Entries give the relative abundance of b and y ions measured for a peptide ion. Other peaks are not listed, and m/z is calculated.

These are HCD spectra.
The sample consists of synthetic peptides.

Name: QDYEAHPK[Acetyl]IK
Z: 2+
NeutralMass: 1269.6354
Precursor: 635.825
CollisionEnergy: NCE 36
|mz|norm. int. [%]|label|
|:---|:---|:---|
|147.113|12|y1|
|244.093|14|b2|
|260.197|7|y2|
|332.711|2|y5²⁺|
|407.156|4|b3|
|430.302|13|y3|
|514.282|3|y8²⁺|
|527.355|100|y4|
|536.199|2|b4|
|664.414|10|y5|
|735.451|14|y6|
|744.295|2|b6|
|841.348|6|b7|
|864.494|9|y7|
|1027.557|9|y8|
|1142.584|4|y9|
$$$$

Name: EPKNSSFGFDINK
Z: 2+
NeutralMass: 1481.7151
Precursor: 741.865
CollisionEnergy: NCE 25
|mz|norm. int. [%]|label|
|:---|:---|:---|
|147.113|18|y1|
|261.156|46|y2|
|355.198|7|b3|
|374.240|29|y3|
|489.267|21|y4|
|556.273|4|b5|
|628.817|93|y11²⁺|
|636.335|4|y5|
|677.344|100|y12²⁺|
|693.357|29|y6|
|840.425|18|y7|
|927.457|21|y8|
|1014.489|32|y9|
|1109.490|7|b10|
|1128.532|43|y10|
|1222.574|4|b11|
|1256.627|7|y11|
$$$$

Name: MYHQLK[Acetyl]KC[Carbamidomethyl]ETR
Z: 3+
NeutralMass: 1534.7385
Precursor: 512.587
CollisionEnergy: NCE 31
|mz|norm. int. [%]|label|
|:---|:---|:---|
|175.119|7|y1|
|276.167|25|y2|
|283.124|4|y4²⁺|
|295.111|4|b2|
|347.171|6|y5²⁺|
|405.209|11|y3|
|432.170|14|b3|
|432.224|10|y6²⁺|
|488.766|12|y7²⁺|
|552.795|22|y8²⁺|
|560.229|10|b4|
|565.240|50|y4|
|621.325|100|y9²⁺|
|630.797|3|b9²⁺|
|673.313|10|b5|
|693.335|29|y5|
|702.856|45|y10²⁺|
|843.418|8|b6|
|863.440|12|y6|
|976.524|17|y7|
|1104.583|12|y8|
$$$$

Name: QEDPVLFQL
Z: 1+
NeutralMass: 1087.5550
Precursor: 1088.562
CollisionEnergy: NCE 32
|mz|norm. int. [%]|label|
|:---|:---|:---|
|258.108|23|b2|
|260.160|34|y2|
|373.135|77|b3|
|470.188|23|b4|
|569.257|70|b5|
|682.341|100|b6|
|716.434|24|y6|
|829.409|71|b7|
$$$$

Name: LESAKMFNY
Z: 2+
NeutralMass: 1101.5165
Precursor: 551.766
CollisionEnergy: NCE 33
|mz|norm. int. [%]|label|
|:---|:---|:---|
|182.081|53|y1|
|243.134|88|b2|
|296.124|18|y2|
|330.166|9|b3|
|401.203|8|b4|
|443.193|4|y3|
|574.233|6|y4|
|660.339|17|b6|
|702.328|24|y5|
|773.365|15|y6|
|807.407|15|b7|
|860.397|100|y7|
|921.450|11|b8|
|989.440|26|y8|
$$$$